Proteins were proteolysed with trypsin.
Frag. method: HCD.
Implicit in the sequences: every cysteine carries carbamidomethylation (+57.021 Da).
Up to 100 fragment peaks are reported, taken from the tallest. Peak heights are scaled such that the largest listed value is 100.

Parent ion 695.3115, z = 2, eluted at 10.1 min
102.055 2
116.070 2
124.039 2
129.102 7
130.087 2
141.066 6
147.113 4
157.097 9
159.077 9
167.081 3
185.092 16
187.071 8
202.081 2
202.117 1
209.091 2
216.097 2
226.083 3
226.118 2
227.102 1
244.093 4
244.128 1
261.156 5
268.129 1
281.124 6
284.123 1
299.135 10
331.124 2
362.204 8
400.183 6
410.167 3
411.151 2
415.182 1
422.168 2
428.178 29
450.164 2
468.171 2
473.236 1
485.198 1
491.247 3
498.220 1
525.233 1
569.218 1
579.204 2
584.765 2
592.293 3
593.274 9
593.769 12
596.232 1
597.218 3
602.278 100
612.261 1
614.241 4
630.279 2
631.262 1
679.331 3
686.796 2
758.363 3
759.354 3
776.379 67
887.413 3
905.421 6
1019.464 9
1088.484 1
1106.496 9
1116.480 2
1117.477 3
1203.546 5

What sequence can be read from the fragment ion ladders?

The neutral mass is 1388.608 Da for the 2+ precursor at m/z 695.3115.

y ions: C-terminus first, starting mass water plus a proton (19.018):
y1 147.113: +128.095 = K
y2 261.156: +114.043 = N
y3 362.204: +101.048 = T
y4 491.247: +129.043 = E
y5 592.293: +101.046 = T
y6 679.331: +87.038 = S
y7 776.379: +97.048 = P
y8 905.421: +129.042 = E
y9 1019.464: +114.043 = N
y10 1106.496: +87.032 = S
y11 1203.546: +97.050 = P
Last y ion to whole peptide (MH+): 186.07 = tentatively W, or A + D, or E + G, order unknown

b-ion ladder, read starting at the N-terminus, from a single proton (1.007):
b(n) 187.071: +186.064 = tentatively W, or A + D, or E + G, order unknown
b(n) 284.123: +97.052 = P
b(n) 485.198: +201.075 = tentatively N + S, order unknown
b(n) 614.241: +129.043 = E

Partial sequence: [gap 186.064]PSNEPSTETNK.

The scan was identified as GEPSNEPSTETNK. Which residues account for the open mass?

186.064 = GE (calculated 186.064)
Whole peptide: calculated 1388.606 Da, measured 1388.608.

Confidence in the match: 99%
Peaks accounted for: 102.055 [imm. E]; 129.102 [y1-H2O]; 130.087 [y1-NH3]; 147.113 [y1]; 157.097 [int. PS-CO]; 159.077 [a2]; 167.081 [int. PS-H2O]; 185.092 [int. PS]; 187.071 [b2]; 202.081 [int. SN]; 209.091 [int. EP-H2O]; 216.097 [int. TN]; 226.083 [int. NE-H2O]; 227.102 [int. EP]; 244.093 [int. NE]; 244.128 [y2-NH3]; 261.156 [y2]; 281.124 [int. PSN-H2O]; 284.123 [b3]; 299.135 [int. PSN]; 331.124 [int. SNE]; 362.204 [y3]; 415.182 [int. EPST]; 428.178 [int. EPSN]; 468.171 [b5-NH3]; 473.236 [y4-H2O]; 485.198 [b5]; 491.247 [y4]; 525.233 [int. PSNEP]; 592.293 [y5]; 593.274 [y11-H2O++]; 593.769 [y11-NH3++]; 596.232 [b6-H2O]; 597.218 [b6-NH3]; 602.278 [y11++]; 612.261 [int. PSNEPS]; 614.241 [b6]; 679.331 [y6]; 686.796 [parent-NH3++]; 758.363 [y7-H2O]; 759.354 [y7-NH3]; 776.379 [y7]; 887.413 [y8-H2O]; 905.421 [y8]; 1019.464 [y9]; 1088.484 [y10-H2O]; 1106.496 [y10]; 1203.546 [y11]